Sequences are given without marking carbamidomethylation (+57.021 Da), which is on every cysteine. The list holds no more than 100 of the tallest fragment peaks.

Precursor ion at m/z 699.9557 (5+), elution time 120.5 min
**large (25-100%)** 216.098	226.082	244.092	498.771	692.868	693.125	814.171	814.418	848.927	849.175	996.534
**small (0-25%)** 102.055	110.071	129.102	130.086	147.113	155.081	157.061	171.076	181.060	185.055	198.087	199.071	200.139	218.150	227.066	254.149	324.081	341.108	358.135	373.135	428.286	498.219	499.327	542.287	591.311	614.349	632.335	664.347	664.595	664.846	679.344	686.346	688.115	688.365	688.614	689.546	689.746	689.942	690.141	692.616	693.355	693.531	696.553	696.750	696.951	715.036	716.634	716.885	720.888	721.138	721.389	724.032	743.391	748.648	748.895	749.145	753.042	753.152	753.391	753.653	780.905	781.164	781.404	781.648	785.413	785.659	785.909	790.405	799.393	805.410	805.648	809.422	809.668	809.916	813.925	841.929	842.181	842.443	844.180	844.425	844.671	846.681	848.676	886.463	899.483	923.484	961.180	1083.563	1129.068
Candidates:
* NENEEILERPAQLANARETPHSPGVEDAPIAK	0.90
Mods: none | Calculated monoisotopic mass: 3494.7390 Da | Precursor mass error: +0.9 ppm | Explained intensity: 40% | Organism: Homo sapiens | Observed mass: 3494.742 Da | Stretches of unproven order: N1-E2, E4-E8, P10-H21, G24-V25, P29-I30
Matched peaks: 102.055: imm. E | 110.071: imm. H | 129.102: y1-H2O | 130.086: y1-NH3 | 147.113: y1 | 200.139: y2-H2O | 216.098: a2 | 218.150: y2 | 226.082: b2-H2O | 227.066: b2-NH3 | 244.092: b2 | 254.149: internal PGV | 341.108: b3-NH3 | 358.135: b3 | 373.135: internal ENE | 428.286: y4 | 498.219: internal PGVED | 498.771: y10(2+) | 499.327: y5 | 542.287: y11(2+) | 614.349: y6 | 696.553: precursor-NH3(5+) | 696.750: precursor-NH3(5+) iso1 | 696.951: precursor-NH3(5+) iso2 | 743.391: y7 | 790.405: y23(3+) | 842.443: y24(3+) | 899.483: y9 | 996.534: y10 | 1083.563: y11

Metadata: Species: Homo sapiens. Enzymatic digestion was performed using trypsin. Precursor fragmentation: HCD.